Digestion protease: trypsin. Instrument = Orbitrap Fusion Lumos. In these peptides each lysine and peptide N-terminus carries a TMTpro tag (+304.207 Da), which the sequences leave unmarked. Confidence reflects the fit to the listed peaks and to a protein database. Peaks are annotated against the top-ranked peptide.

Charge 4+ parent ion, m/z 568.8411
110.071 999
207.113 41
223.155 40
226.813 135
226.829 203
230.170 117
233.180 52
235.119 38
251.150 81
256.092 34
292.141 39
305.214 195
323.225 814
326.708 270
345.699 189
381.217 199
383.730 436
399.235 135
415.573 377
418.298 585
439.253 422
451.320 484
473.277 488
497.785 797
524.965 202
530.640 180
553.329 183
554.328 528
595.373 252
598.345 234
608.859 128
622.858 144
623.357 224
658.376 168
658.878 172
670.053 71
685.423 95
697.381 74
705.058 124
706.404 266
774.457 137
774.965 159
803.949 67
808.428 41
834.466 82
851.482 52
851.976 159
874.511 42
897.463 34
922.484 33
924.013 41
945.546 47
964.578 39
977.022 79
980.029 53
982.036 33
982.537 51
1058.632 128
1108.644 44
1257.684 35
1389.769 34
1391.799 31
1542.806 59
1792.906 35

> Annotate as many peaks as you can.
y1+ +K	451.320
y3+ +GS	595.373
y6+ +IQQ	964.578
b2+ +TF	553.329
b3++ +H	345.699
b4++ +A	381.217
b5+ +L	874.511
b6+ +A	945.546
b6++	473.277
b7+ +L	1058.632
b8++ +H	598.345
b8+++	399.235
y4-NH3+	706.404
y5-NH3+	834.466
Imm-H	110.071
cleaved tag	305.214

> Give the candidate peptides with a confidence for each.
TFHALALHIIQQGSK (99%)

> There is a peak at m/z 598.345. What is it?
It is b8++ at m/z 598.345: the first 8 residues (TFHALALH), charge 2+.

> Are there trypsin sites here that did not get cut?
It has none.